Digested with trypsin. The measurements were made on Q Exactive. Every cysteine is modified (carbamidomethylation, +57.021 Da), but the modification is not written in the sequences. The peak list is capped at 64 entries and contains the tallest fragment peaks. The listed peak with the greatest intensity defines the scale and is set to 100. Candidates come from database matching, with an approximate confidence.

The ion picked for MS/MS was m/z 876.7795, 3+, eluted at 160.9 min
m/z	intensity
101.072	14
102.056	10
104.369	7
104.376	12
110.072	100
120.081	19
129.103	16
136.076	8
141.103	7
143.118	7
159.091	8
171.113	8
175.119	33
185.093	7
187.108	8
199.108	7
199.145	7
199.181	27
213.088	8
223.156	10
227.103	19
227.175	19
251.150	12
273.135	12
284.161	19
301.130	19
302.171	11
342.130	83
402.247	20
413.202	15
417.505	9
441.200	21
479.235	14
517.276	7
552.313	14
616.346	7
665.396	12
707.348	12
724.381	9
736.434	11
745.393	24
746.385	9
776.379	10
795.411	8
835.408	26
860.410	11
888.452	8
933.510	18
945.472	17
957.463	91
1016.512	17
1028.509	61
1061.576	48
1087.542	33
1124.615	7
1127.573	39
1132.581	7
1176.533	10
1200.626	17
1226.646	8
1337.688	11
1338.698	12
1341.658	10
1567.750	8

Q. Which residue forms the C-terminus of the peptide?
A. R = arginine.

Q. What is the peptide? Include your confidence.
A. ILPNHSTGIQPEDVVAPDEVDQVR
Probability correct: 99%

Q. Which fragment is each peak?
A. 175.119: y1 | 402.247: y3 | 517.276: y4 | 616.346: y5 | 745.393: y6 | 860.410: y7 | 957.463: y8 | 479.235: y8²⁺ | 1028.509: y9 | 1127.573: y10 | 1226.646: y11 | 1341.658: y12 | 1567.750: y14 | 227.175: b2 | 933.510: b9 | 1061.576: b10 | 1087.542: y20-NH3²⁺ | 746.385: b7-NH3 | 199.181: a2 | 143.118: int(GI-CO) | 171.113: int(GI) | 185.093: int(PD-CO) | 199.108: int(PE-CO) | 199.145: int(VV) | 213.088: int(PD) | 227.103: int(PE) | 342.130: int(PED) | 441.200: int(PEDV) | 101.072: Imm-Q | 102.056: Imm-E | 110.072: Imm-H

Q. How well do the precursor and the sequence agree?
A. Calc. m/z 876.7803, error -0.9 ppm.

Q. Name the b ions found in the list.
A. b2, b9 and b10.

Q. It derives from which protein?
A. Phosphoribosylaminoimidazole-succinocarboxamide synthase (purC, Q7WMI1), residues 72 to 95.

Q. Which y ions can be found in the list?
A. y1, y3, y4, y5, y6, y7, y8, y9, y10, y11, y12 and y14.